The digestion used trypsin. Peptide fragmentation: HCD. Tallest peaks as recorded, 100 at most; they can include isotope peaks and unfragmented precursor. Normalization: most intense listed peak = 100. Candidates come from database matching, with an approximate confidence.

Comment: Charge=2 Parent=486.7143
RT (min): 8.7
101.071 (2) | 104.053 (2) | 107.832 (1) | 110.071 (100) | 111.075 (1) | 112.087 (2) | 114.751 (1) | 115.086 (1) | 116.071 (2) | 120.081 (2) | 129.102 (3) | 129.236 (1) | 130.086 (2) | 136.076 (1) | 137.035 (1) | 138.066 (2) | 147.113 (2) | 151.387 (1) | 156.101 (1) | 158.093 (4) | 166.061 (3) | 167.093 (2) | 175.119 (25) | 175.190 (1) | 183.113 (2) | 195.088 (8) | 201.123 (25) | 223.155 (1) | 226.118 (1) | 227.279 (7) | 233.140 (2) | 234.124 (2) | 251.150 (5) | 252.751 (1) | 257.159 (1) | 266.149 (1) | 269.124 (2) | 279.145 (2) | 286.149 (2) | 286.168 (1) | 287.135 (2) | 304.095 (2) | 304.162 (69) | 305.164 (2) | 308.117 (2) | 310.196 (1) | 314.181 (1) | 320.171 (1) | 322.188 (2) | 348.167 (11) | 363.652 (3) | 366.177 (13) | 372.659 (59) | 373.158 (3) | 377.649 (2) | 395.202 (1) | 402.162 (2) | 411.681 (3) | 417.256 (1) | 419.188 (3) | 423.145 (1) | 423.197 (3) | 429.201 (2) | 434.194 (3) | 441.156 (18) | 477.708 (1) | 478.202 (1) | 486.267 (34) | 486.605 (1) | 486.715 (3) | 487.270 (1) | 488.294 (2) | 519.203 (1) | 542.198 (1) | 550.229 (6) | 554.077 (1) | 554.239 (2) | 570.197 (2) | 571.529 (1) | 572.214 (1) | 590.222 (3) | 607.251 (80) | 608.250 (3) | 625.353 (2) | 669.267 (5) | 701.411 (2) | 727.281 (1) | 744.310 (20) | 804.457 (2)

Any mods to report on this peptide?
No reportable modification.

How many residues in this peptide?
Number of residues: 8.

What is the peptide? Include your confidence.
- DLHGMDER, 0.99

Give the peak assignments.
104.053 = imm M | 110.071 = imm H | 111.075 = imm H 13C | 112.087 = imm R-NH3 | 158.093 = y1-NH3 | 167.093 = int HG-CO | 175.119 = y1 | 195.088 = int HG | 201.123 = a2 | 223.155 = int LH-CO | 251.150 = int LH | 286.149 = y2-H2O | 287.135 = y2-NH3 | 304.095 = int GMD | 304.162 = y2 | 305.164 = y2 13C | 348.167 = b3-H2O | 363.652 = y6-H2O++ | 366.177 = b3 | 372.659 = y6++ | 373.158 = y6++ 13C | 395.202 = a4 | 402.162 = y3-NH3 | 419.188 = y3 | 423.197 = b4 | 429.201 = y7++ | 441.156 = int HGMD | 477.708 = p-H2O++ | 478.202 = p-NH3++ | 486.715 = p++ | 550.229 = y4 | 554.239 = b5 | 590.222 = y5-NH3 | 607.251 = y5 | 608.250 = y5 13C | 669.267 = b6 | 727.281 = y6-NH3 | 744.310 = y6

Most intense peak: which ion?
Ion: imm H. m/z: 110.071. Corresponds to the immonium ion of histidine.